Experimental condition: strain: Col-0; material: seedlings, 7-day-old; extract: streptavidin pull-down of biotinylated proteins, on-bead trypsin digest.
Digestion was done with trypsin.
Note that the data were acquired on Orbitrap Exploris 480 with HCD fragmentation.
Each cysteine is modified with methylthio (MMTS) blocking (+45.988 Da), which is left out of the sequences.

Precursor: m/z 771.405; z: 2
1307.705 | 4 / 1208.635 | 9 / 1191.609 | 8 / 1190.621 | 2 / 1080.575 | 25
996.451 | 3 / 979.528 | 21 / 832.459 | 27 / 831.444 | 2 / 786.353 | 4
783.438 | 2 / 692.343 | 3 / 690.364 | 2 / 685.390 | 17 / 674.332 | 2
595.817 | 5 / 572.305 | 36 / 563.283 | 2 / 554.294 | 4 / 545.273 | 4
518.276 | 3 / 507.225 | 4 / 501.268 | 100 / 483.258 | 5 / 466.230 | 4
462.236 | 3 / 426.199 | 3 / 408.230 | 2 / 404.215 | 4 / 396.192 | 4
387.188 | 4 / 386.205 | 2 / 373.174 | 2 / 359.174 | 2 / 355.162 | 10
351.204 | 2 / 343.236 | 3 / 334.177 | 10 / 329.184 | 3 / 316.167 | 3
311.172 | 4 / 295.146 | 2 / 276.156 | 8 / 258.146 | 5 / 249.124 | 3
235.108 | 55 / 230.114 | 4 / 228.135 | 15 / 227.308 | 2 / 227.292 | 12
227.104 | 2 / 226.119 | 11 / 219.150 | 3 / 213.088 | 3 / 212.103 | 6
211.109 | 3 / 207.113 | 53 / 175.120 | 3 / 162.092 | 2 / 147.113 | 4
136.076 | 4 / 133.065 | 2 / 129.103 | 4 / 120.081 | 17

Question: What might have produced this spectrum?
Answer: SFVQTFFLAPQEK
Conf.: almost certain
Close rivals: none close

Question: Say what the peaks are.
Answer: [(120.081, "immonium F"), (129.103, "y(1)-H2O+"), (147.113, "y(1)+"), (207.113, "a(2)+"), (212.103, "int QT-H2O"), (226.119, "int PQ"), (228.135, "int VQ"), (230.114, "int QT"), (235.108, "b(2)+"), (249.124, "int TF"), (258.146, "y(2)-H2O+"), (276.156, "y(2)+"), (295.146, "int FF"), (311.172, "int VQT-H2O"), (316.167, "b(3)-H2O+"), (329.184, "int VQT"), (334.177, "b(3)+"), (355.162, "int PQE"), (386.205, "y(3)-H2O+"), (387.188, "y(3)-NH3+"), (396.192, "int TFF"), (404.215, "y(3)+"), (408.230, "int FFL"), (426.199, "int APQE"), (462.236, "b(4)+"), (483.258, "y(4)-H2O+"), (501.268, "y(4)+"), (545.273, "b(5)-H2O+"), (554.294, "y(5)-H2O+"), (563.283, "b(5)+"), (572.305, "y(5)+"), (595.817, "y(10)-H2O++"), (685.390, "y(6)+"), (692.343, "b(6)-H2O+"), (832.459, "y(7)+"), (979.528, "y(8)+"), (1080.575, "y(9)+"), (1190.621, "y(10)-H2O+"), (1191.609, "y(10)-NH3+"), (1208.635, "y(10)+"), (1307.705, "y(11)+")]

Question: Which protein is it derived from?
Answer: Uncharacterized protein (AN1_LOCUS24596, A0A5S9YAR6), residues 107 to 119 (other genes whose proteins hold it: 3).